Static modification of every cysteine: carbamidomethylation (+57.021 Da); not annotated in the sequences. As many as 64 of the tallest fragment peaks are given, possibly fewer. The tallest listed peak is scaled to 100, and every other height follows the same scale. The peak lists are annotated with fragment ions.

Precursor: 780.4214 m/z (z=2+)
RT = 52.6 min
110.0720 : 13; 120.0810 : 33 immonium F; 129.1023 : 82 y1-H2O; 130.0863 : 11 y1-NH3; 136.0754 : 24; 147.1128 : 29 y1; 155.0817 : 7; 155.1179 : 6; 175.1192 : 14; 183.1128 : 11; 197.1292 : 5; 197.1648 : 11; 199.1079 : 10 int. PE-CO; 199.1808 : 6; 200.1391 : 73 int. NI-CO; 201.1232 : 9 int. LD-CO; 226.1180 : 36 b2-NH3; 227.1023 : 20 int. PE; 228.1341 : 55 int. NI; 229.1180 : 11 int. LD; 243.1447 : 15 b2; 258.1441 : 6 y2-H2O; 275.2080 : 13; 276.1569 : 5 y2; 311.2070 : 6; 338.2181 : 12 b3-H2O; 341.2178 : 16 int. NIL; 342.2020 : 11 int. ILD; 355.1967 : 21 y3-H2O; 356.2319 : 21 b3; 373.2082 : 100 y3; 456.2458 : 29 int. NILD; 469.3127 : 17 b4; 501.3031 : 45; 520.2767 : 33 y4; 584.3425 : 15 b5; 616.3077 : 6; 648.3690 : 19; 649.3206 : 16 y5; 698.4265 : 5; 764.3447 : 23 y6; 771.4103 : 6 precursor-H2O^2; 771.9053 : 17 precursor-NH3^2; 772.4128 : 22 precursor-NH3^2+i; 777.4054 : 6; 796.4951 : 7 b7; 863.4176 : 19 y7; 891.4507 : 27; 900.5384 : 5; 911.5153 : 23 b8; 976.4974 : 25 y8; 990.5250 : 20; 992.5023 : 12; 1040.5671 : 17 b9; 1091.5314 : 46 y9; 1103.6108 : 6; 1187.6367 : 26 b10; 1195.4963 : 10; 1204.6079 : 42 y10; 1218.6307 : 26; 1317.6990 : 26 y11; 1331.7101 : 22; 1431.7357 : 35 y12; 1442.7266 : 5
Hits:
#1 KNILDLVN[+0.9840]EFPEK: 0.99
Theoretical neutral mass: 1558.8243 Da
Bond coverage: 12 of 12
Source protein: Oxidoreductase NAD-binding domain-containing protein 1 (OXNAD1, Q96HP4)
Position in protein: 226-238
Organism: Homo sapiens
Precursor neutral mass: 1558.828 Da

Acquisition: Species: Homo sapiens. Peptides were produced with trypsin as the protease. These are HCD spectra.